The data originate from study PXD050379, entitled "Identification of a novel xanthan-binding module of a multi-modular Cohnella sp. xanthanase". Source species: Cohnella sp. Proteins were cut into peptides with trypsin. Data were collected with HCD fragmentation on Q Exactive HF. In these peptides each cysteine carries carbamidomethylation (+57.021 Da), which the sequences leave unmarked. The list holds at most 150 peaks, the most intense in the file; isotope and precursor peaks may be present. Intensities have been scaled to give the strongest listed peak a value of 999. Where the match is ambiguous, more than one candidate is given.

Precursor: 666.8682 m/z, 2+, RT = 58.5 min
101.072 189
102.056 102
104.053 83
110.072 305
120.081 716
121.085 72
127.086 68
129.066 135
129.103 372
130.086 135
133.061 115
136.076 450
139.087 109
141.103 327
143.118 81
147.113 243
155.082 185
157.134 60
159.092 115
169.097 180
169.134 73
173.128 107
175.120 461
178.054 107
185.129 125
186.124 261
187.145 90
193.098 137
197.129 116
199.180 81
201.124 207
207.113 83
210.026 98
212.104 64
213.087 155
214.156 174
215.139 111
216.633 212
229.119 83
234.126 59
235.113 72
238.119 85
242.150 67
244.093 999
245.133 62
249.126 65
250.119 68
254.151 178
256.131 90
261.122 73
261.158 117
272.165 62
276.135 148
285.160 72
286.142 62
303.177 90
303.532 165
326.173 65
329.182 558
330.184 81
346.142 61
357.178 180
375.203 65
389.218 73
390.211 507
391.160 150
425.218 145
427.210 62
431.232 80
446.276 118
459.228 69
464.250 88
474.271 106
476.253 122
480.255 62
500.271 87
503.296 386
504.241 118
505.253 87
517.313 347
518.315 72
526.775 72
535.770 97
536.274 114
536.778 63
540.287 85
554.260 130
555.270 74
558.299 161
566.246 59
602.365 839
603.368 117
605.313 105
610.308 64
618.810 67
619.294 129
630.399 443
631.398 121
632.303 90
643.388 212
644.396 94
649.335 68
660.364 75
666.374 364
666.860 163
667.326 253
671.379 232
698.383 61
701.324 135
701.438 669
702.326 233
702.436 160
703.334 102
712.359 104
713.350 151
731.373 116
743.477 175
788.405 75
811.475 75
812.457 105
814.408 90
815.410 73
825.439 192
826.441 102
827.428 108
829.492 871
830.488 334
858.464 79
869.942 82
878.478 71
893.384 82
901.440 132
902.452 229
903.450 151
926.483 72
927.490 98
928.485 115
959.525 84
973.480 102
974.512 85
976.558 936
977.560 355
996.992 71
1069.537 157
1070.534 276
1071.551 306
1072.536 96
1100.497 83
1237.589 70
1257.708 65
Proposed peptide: AGDIFQVVLSQR
Est. probability: 99%
Modifications: none; Elemental formula: C59H97N17O18; Calculated mass: 1331.7197 Da; Precursor mass error: +1.6 ppm; Observed mass: 1331.722 Da; Order taken from the database: A1-G2
Fragment assignments:
- a2, 101.072
- F immonium, 120.081
- F immonium M+1, 121.085
- b2, 129.066
- y1, 175.120
- b3, 244.093
- int. GDI, 286.142
- y2, 303.177
- a4, 329.182
- a4 M+1, 330.184
- b4, 357.178
- int. FQV, 375.203
- int. IFQ, 389.218
- y3, 390.211
- int. FQVV, 474.271
- a5, 476.253
- y4, 503.296
- b5, 504.241
- y5, 602.365
- y5 M+1, 603.368
- b6, 632.303
- y6, 701.438
- y6 M+1, 702.436
- b7, 731.373
- y7-H2O, 811.475
- y7-NH3, 812.457
- y7, 829.492
- y7 M+1, 830.488
- y8-NH3, 959.525
- y8, 976.558
- y8 M+1, 977.560